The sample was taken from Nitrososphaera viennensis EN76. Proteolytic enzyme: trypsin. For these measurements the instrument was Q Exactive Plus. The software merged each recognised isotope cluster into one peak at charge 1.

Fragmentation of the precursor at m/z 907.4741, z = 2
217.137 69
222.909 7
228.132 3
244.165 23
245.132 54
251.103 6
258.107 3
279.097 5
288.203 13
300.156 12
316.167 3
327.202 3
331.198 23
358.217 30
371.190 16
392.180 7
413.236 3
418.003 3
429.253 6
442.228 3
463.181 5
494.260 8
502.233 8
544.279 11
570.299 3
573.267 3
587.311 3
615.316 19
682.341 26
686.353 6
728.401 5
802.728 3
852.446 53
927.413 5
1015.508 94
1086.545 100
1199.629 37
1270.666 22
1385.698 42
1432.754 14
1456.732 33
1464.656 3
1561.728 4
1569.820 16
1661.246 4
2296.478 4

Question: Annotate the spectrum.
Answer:
y10: 1086.545
y9: 1015.508
a2: 217.137
b2: 245.132
y8: 852.446
y13: 1385.698
y11: 1199.629
y14: 1456.732
b3: 358.217
y6: 682.341
y2: 244.165
y3: 331.198
y12: 1270.666
b6: 615.316
internal LADA: 371.190
y15: 1569.820
internal LAD: 300.156
b5: 544.279
y4: 494.260
internal YS: 251.103
b4: 429.253
b7: 728.401
internal ILAD: 413.236
internal ADA: 258.107

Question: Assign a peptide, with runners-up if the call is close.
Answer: MILADALAYGISTYSPK (prob. 0.99)

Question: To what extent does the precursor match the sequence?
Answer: The calculated value is m/z 907.4739, and the resulting error is +0.3 ppm.

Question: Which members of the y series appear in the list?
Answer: y2, y3, y4, y6, y8, y9, y10, y11, y12, y13, y14 and y15.

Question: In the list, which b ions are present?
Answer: b2, b3, b4, b5, b6 and b7.